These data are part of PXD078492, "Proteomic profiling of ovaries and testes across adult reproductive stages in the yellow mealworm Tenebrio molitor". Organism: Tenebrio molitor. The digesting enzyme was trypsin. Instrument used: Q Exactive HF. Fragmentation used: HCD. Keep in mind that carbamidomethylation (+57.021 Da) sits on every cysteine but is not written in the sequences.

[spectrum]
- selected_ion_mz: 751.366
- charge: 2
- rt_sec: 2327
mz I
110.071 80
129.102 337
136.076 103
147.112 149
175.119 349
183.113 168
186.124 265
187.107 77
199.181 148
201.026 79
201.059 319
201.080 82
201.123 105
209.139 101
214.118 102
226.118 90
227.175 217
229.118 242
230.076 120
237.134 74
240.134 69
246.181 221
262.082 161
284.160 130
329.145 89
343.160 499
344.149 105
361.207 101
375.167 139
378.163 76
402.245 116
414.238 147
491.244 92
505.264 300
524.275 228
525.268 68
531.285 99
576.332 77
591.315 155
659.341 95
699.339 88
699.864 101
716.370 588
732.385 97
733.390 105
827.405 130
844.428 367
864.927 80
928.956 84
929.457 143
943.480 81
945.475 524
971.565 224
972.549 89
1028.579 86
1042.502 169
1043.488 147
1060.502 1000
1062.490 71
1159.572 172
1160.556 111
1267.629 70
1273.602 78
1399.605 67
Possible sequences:
1) LDNVDTQGQENIR [almost certain, 99%]
Monoisotopic mass: 1500.7168 Da
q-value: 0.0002
Protein match: BAG domain-containing protein (GEV33_005433, A0A8J6LCN5)
Position in protein: 364-376
Taxon: Tenebrio molitor
Matched peaks: 175.12 = y1; 186.12 = internal NV-CO; 201.12 = a2; 214.12 = internal NV; 229.12 = b2; 230.08 = internal DN; 329.15 = internal DNV; 343.16 = b3; 402.25 = y3; 531.29 = y4; 659.34 = y5; 699.34 = y6-NH3; 716.37 = y6; 827.41 = y7-NH3; 844.43 = y7; 945.48 = y8; 1042.50 = y9-H2O; 1043.49 = y9-NH3; 1060.50 = y9; 1159.57 = y10; 1273.60 = y11